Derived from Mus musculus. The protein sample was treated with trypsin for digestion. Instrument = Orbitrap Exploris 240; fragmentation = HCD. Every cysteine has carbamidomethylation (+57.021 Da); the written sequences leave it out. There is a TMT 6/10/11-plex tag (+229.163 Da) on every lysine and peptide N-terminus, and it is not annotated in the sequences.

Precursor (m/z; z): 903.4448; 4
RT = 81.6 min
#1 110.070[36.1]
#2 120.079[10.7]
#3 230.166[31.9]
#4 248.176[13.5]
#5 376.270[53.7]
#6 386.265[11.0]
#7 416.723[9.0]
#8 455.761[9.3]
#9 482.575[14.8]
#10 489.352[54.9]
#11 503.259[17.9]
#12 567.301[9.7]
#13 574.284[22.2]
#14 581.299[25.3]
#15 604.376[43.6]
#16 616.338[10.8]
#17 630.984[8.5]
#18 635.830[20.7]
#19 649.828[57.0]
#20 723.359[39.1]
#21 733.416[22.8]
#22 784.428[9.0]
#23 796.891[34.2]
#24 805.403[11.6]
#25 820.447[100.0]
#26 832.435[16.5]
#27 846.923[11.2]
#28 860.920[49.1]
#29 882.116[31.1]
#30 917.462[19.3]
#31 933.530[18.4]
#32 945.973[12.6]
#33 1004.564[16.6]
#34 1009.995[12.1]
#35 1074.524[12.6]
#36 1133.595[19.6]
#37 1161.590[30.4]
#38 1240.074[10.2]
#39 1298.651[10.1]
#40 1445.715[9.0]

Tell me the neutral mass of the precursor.
Using (m/z − 1.00728) × 4, the mass is 3609.750 Da.

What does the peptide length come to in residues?
The peptide is 27 residues long.

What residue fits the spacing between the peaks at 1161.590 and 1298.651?
The step is 137.061; histidine (H) has residue mass 137.059 and matches it.

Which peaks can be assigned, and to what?
| m/z | ion |
|---|---|
| 376.27 | y1 |
| 489.35 | y2 |
| 604.38 | y3 |
| 733.42 | y4 |
| 820.45 | y5 |
| 933.53 | y6 |
| 1004.56 | y7 |
| 567.30 | y8++ |
| 1010.00 | y16++ |
| 386.27 | b1 |
| 832.44 | b5 |
| 416.72 | b5++ |
| 1161.59 | b8 |
| 581.30 | b8++ |
| 1298.65 | b9 |
| 649.83 | b9++ |
| 1445.72 | b10 |
| 723.36 | b10++ |
| 482.58 | b10+++ |
| 796.89 | b11++ |
| 860.92 | b12++ |
| 574.28 | b12+++ |
| 917.46 | b13++ |
| 945.97 | b14++ |
| 630.98 | b14+++ |
| 1074.52 | b16++ |
| 1133.60 | a8 |
| 110.07 | immonium H |
| 120.08 | immonium F |
| 230.17 | tag ion |

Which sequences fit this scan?
RPYADESLHFFQIGQESNEEAISEDLK
Certainty: high

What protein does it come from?
Ankyrin-2 (Ank2, Q8C8R3), residues 3079 to 3105.

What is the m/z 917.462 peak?
The signal at m/z 917.462 corresponds to b13++, namely the first 13 residues (RPYADESLHFFQI), charge 2+.

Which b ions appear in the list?
b1, b5, b8, b9, b10, b11, b12, b13, b14 and b16.